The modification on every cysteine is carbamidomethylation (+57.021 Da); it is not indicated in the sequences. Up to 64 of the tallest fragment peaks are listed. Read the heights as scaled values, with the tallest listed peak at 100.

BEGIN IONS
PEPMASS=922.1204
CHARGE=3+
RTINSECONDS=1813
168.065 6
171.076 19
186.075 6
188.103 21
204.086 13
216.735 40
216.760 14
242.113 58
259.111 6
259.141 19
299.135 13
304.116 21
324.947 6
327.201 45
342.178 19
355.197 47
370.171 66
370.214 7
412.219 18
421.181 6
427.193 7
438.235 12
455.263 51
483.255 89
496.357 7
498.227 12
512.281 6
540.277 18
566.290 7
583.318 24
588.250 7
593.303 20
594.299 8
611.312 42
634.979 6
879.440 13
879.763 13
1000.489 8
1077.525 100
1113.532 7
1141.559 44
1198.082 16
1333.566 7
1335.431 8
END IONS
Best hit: GAP(ox)GAIGAPGPAGANGDRGEAGPAGPAGPAGPR, 0.35
Measured neutral mass: 2763.339 Da
Assigned peaks: 171.08 -> int P(ox)G | 242.11 -> b3 | 299.14 -> b4 | 342.18 -> a5 | 355.20 -> int P(ox)GAI | 370.17 -> b5 | 412.22 -> int P(ox)GAIG | 455.26 -> a6 | 483.26 -> b6 | 512.28 -> a7 | 540.28 -> b7 | 583.32 -> a8 | 593.30 -> b8-18 | 594.30 -> y14-17(2+) | 611.31 -> b8 | 879.44 -> y31(3+) | 1000.49 -> y23(2+) | 1077.53 -> y25(2+) | 1141.56 -> y27(2+)

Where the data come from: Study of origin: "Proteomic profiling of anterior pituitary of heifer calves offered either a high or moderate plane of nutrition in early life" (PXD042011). Sample source (organism): Bos taurus. Recorded for this sample: material: anterior pituitary; time: 21 weeks of age. The protein sample was treated with trypsin for digestion. Acquisition: HCD on Q Exactive HF.